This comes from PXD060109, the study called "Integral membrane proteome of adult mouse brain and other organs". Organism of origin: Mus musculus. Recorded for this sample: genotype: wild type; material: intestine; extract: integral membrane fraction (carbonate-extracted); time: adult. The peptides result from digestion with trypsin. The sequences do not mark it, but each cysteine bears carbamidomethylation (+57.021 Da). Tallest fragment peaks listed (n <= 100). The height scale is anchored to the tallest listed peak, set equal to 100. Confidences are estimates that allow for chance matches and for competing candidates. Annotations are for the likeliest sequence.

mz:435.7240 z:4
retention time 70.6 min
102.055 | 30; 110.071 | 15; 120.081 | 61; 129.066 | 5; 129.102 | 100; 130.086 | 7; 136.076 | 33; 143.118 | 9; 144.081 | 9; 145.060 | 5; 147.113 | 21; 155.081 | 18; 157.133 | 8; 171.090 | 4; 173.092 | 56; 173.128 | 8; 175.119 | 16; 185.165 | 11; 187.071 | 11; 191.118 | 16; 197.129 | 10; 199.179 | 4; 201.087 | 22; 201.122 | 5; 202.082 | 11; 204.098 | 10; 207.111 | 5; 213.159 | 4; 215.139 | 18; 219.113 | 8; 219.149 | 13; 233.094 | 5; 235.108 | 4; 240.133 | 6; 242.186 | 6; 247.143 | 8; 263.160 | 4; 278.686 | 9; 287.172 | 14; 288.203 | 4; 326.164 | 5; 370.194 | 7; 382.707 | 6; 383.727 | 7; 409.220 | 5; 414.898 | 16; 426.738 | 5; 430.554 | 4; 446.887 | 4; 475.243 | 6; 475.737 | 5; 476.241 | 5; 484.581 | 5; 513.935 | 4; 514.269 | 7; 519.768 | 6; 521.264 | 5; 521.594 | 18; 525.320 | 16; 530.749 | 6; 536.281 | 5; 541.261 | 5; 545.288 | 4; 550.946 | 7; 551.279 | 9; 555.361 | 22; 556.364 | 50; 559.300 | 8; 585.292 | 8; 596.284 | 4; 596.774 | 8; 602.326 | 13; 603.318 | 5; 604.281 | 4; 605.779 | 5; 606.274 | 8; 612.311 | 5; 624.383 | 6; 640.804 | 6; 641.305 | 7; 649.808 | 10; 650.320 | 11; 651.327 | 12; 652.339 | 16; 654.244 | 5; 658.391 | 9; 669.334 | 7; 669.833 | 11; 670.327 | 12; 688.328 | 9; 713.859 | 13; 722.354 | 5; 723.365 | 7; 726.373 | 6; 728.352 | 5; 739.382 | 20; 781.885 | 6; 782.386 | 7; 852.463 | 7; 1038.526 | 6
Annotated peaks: a2 173.092; Imm-E 102.055; b2 201.087; y6 739.382; Imm-H 110.071; y12²⁺ 713.859; y5 602.326; y2-NH3 187.071; y11²⁺ 649.808; y2 204.098; b14³⁺+i 551.279; y10²⁺ 585.292; y13³⁺+i 514.269; b14³⁺ 550.946; y11-NH3²⁺ 641.305; y7 852.463; y6²⁺ 370.194; y11-H2O²⁺ 640.804; y9²⁺ 519.768; b12³⁺ 475.243; y9 1038.526; y12³⁺ 476.241; y6-NH3 722.354; y7²⁺ 426.738; y13³⁺ 513.935
Candidate peptides: {"AEIKEMGEIHRELNA": "99%"}
Modifications: none
Molecular formula: C73H122N22O25S
Intensity explained: 26%
Cleavages seen: 11 of 14
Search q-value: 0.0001